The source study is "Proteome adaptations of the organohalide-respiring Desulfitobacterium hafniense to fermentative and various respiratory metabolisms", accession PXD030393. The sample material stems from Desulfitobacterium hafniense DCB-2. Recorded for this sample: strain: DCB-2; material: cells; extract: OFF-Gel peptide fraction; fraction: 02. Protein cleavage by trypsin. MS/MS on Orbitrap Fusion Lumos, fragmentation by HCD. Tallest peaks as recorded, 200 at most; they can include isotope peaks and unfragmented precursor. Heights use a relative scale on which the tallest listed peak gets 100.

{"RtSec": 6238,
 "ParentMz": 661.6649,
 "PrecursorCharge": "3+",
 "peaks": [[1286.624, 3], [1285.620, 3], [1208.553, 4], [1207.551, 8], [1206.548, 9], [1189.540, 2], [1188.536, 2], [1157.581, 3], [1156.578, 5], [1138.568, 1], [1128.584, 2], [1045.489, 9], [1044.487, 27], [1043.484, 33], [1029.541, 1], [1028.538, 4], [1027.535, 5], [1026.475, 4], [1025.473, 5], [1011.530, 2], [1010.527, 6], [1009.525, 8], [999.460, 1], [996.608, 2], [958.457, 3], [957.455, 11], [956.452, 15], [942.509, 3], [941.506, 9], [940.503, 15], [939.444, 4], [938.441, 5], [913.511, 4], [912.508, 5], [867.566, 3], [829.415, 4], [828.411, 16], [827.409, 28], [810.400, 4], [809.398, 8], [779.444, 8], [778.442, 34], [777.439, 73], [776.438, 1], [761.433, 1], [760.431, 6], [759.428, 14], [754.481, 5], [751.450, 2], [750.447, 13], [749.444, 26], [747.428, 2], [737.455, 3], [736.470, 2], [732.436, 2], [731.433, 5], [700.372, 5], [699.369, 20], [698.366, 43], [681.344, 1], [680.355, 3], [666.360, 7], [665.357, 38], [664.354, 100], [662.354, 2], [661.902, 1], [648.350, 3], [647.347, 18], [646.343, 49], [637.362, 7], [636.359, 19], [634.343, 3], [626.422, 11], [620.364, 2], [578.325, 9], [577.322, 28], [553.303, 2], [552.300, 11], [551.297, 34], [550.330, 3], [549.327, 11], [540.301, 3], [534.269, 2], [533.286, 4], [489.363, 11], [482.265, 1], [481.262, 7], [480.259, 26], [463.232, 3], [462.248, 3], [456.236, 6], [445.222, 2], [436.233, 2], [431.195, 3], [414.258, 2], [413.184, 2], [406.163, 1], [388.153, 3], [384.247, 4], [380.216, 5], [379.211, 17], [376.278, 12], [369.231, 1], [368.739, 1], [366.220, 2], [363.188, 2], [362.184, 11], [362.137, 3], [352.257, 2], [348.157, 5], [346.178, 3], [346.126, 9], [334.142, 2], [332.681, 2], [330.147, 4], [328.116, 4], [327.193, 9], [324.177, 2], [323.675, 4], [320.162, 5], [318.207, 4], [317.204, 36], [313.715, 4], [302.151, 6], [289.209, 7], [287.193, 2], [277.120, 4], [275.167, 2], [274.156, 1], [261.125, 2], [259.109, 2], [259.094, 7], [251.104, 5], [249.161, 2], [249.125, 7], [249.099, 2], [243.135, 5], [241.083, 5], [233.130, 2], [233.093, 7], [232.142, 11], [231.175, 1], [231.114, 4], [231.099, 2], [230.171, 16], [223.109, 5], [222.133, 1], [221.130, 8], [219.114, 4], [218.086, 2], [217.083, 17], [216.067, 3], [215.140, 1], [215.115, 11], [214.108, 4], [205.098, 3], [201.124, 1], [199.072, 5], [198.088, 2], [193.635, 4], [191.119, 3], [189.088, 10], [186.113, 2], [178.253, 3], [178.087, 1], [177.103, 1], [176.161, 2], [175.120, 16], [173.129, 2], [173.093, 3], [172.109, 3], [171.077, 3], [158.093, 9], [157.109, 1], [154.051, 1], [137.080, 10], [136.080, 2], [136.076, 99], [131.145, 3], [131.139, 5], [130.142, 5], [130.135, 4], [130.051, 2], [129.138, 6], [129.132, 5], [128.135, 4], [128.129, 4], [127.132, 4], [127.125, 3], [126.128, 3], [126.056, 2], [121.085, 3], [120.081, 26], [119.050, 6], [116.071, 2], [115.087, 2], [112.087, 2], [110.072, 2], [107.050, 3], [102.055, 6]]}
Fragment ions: 175.12: y1 +R | 232.14: y2 +G | 379.21: y3 +F | 480.26: y4 +T | 551.30: y5 +A | 698.37: y6 +F | 827.41: y7 +E | 956.45: y8 +E | 1043.48: y9 +S | 1206.55: y10 +Y | 317.20: b1 +[TMT6plex]-S | 414.26: b2 +P | 577.32: b3 +Y | 664.35: b4 +S | 777.44: b5 +L | 940.50: b6 +Y | 1027.54: b7 +S | 1156.58: b8 +E | 1285.62: b9 +E | 157.11: y1-18 | 158.09: y1-17 | 215.12: y2-17 | 362.18: y3-17 | 462.25: y4-18 | 463.23: y4-17 | 533.29: y5-18 | 534.27: y5-17 | 680.36: y6-18 | 681.34: y6-17 | 809.40: y7-18 | 938.44: y8-18 | 1025.47: y9-18 | 1188.54: y10-18 | 646.34: b4-18 | 759.43: b5-18 | 1009.53: b7-18 | 1138.57: b8-18 | 289.21: a1 | 549.33: a3 | 636.36: a4 | 749.44: a5 | 912.51: a6 | 1128.58: a8 | 173.09: int AT | 173.13: int SL-28 | 177.10: int FG-28 | 189.09: int SE-28 | 191.12: int FA-28 | 199.07: int SE-18 | 201.12: int SL | 205.10: int FG | 217.08: int SE | 219.11: int FA | 221.13: int TF-28 | 223.11: int YS-28 | 231.10: int EE-28 | 231.11: int TF-18 | 233.09: int YS-18 | 233.13: int PY-28 | 241.08: int EE-18 | 249.13: int TF | 251.10: int YS | 259.09: int EE | 259.11: int EF-18 | 261.13: int PY | 277.12: int EF | 302.15: int FAT-18 | 320.16: int FAT | 328.12: int SEE-18 | 330.15: int PYS-18 | 346.13: int SEE | 348.16: int PYS | 388.15: int EEF-18 | 406.16: int EEF | 102.06: imm(E) | 112.09: imm(R-17) | 120.08: imm(F) | 136.08: imm(Y) | 230.17: tag ion | 126.13: reporter ion | 127.13: reporter ion | 127.13: reporter ion | 128.13: reporter ion | 128.14: reporter ion | 129.13: reporter ion | 129.14: reporter ion | 130.14: reporter ion | 130.14: reporter ion | 131.14: reporter ion | 131.15: reporter ion | 121.09: imm(F) 13C | 137.08: imm(Y) 13C | 218.09: int SE 13C | 222.13: int TF-28 13C | 231.18: tag ion 13C | 318.21: b1 13C | 363.19: y3-17 13C | 380.22: y3 13C | 481.26: y4 13C | 482.27: y4 13C2 | 550.33: a3 13C | 552.30: y5 13C | 553.30: y5 13C2 | 578.33: b3 13C | 637.36: a4 13C | 647.35: b4-18 13C | 648.35: b4-18 13C2 | 665.36: b4 13C | 666.36: b4 13C2 | 699.37: y6 13C | 700.37: y6 13C2 | 750.45: a5 13C | 751.45: a5 13C2 | 760.43: b5-18 13C | 761.43: b5-18 13C2 | 778.44: b5 13C | 779.44: b5 13C2 | 810.40: y7-18 13C | 828.41: y7 13C | 829.42: y7 13C2 | 913.51: a6 13C | 939.44: y8-18 13C | 941.51: b6 13C | 942.51: b6 13C2 | 957.46: y8 13C | 958.46: y8 13C2 | 1010.53: b7-18 13C | 1011.53: b7-18 13C2 | 1026.48: y9-18 13C | 1028.54: b7 13C | 1029.54: b7 13C2 | 1044.49: y9 13C | 1045.49: y9 13C2 | 1157.58: b8 13C | 1189.54: y10-18 13C | 1207.55: y10 13C | 1208.55: y10 13C2 | 1286.62: b9 13C
Top hit: [TMT6plex]-SPYSLYSEEFATFGR
Estimated confidence: 99%
Lower-ranked matches: none close
Modified residues: a TMT 6/10/11-plex tag on the N-terminus | Molecular formula: C89[13C]4H132N19[15N]O28 | Calculated mass: 1981.9624 Da | Mass error: +5.3 ppm | Explained intensity: 88% | Bond coverage: 14 of 14 | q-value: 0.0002 | Protein: Argininosuccinate synthase (argG, B8FWX2) | Position in protein: 354-368 | Order not fixed by the main ion series: none